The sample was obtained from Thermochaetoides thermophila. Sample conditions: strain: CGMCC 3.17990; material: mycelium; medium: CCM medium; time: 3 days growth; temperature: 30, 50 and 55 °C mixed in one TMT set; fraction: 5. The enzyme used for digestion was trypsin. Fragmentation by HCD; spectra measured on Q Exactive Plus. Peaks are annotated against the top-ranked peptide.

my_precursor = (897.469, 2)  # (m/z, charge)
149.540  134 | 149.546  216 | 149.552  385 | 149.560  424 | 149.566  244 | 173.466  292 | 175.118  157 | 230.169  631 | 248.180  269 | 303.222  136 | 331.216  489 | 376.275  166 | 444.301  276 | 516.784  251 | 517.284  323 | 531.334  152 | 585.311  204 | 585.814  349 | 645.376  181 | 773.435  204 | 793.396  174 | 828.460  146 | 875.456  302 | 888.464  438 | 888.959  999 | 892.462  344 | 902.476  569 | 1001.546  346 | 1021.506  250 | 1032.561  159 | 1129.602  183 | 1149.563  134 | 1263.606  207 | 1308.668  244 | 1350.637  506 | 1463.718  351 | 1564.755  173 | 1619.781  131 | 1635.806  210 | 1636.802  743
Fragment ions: 888.959 = parent-NH3 2+ | 230.169 = intact tag | 902.476 = b6 | 1350.637 = y12 | 331.216 = b1 | 888.464 = parent-H2O 2+ | 1463.718 = y13 | 1001.546 = b7 | 892.462 = y8 | 444.301 = b2 | 1021.506 = y9 | 1263.606 = y11 | 773.435 = b5 | 1129.602 = b8 | 645.376 = b4 | 793.396 = y7 | 175.118 = y1 | 531.334 = b3 | 303.222 = a1 | 1149.563 = y10
Candidates, best first:
- [TMT6plex]-TLSNQEVQTNAFGR, 0.99
Mods: a TMT 6/10/11-plex tag on the N-terminus
Formula: C73[13C]4H125N22[15N]O26
Matched intensity: 56%
Bonds covered: 9 of 13
Protein match: Zinc finger domain-containing protein (CTHT_0030290, G0S3Q9)
Protein positions: 747-760
Species: Chaetomium thermophilum